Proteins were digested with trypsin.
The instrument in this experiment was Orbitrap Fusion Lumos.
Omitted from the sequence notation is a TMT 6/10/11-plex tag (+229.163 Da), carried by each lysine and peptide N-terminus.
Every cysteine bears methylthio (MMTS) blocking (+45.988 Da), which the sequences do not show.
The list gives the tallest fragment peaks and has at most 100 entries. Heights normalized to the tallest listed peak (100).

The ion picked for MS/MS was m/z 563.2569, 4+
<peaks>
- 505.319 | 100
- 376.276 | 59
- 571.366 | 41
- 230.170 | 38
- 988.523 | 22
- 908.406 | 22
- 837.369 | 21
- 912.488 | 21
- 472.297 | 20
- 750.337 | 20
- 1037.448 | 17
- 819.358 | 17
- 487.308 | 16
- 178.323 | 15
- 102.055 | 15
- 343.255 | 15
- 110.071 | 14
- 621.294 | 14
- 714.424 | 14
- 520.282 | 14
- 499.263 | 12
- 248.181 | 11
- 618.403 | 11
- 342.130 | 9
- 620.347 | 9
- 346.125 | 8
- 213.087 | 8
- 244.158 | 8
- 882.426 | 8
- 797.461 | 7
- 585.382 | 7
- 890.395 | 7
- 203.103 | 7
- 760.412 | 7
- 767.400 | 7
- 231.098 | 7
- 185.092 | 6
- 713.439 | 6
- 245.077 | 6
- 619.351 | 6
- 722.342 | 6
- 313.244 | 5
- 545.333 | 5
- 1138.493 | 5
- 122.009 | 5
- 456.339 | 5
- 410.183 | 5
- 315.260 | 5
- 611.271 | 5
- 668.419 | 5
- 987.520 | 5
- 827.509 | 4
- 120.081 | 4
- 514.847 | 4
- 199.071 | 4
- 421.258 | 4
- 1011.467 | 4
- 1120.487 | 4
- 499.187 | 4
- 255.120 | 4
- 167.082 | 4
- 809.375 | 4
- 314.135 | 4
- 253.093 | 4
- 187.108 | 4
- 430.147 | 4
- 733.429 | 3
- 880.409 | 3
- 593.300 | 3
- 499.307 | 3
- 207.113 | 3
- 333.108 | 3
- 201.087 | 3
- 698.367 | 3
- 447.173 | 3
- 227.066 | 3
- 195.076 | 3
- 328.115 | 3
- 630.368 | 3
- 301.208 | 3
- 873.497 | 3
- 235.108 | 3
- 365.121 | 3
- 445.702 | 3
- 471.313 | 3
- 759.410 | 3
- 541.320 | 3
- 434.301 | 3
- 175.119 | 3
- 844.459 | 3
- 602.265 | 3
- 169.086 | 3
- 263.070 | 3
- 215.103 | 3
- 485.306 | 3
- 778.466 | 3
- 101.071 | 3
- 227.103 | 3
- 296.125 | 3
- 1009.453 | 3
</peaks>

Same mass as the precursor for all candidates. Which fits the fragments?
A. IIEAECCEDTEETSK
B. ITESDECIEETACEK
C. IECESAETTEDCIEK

Candidate C, IECESAETTEDCIEK. How many b and y ions does each candidate match? 4 for A, 3 for B and 14 for C.

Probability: 99%
Peak identities: immonium E (102.055), int TT-H2O (185.092), int AE (201.087), int TT (203.103), int ET-H2O (213.087), int ED-H2O (227.066), intact tag (230.170), int ET (231.098), y(2)-H2O++ (244.158), int ED (245.077), a(1) (315.260), int TED-H2O (328.115), b(1) (343.255), int TED (346.125), y(1) (376.276), int TTED (447.173), b(2) (472.297), y(2)-H2O (487.308), y(2) (505.319), a(3) (593.300), y(3) (618.403), b(3) (621.294), a(4) (722.342), b(4) (750.337), y(4) (767.400), a(5) (809.375), b(5)-H2O (819.358), b(5) (837.369), a(6) (880.409), y(5) (882.426), b(6)-H2O (890.395), b(6) (908.406), a(7) (1009.453), y(6) (1011.467), b(7) (1037.448), b(8)-H2O (1120.487), b(8) (1138.493)